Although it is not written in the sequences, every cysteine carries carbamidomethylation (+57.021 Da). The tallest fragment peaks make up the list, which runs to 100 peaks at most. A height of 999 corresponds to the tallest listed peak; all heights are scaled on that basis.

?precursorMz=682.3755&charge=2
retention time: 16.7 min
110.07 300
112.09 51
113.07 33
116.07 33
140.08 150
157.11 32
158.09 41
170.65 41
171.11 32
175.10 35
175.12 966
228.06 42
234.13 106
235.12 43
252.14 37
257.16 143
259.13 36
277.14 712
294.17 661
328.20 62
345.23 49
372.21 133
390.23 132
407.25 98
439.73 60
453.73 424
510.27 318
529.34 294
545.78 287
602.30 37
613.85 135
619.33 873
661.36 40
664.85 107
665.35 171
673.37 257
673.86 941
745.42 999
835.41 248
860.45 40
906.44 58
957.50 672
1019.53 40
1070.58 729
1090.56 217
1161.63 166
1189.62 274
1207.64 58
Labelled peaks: y1 at 175.12 | y3 at 345.23 | y5 at 529.34 | y7 at 745.42 | y8 at 860.45 | y9 at 957.50 | y10 at 1070.58 | y11^2+ at 613.85 | b2 at 294.17 | b3 at 407.25 | b5 at 619.33 | b7 at 835.41 | b8 at 906.44 | b8^2+ at 453.73 | b9 at 1019.53 | b9^2+ at 510.27 | b10 at 1090.56 | b10^2+ at 545.78 | b11 at 1189.62 | y1-18 at 157.11 | y1-17 at 158.09 | y2-17 at 257.16 | y3-17 at 328.20 | b2-17 at 277.14 | b3-17 at 390.23 | b5-17 at 602.30 | parent-18^2+ at 673.37 | parent-17^2+ at 673.86 | internal AV at 171.11 | Imm-H at 110.07 | Imm-R-17 at 112.09
Top hit: HRLPDSEALAVR [almost certain, 99%]
Modified residues: none | Monoisotopic mass: 1362.7368 Da | Precursor error: -0.3 ppm | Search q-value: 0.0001 | Observed mass: 1362.736 Da | Residues the ladder does not order: S6-E7

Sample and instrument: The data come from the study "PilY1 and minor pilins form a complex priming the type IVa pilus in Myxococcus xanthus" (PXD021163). The sample is from Myxococcus xanthus DK 1622. Recorded for this sample: strain: DK1622 derivative. Protease used: trypsin. The mass spectrometer was Q Exactive.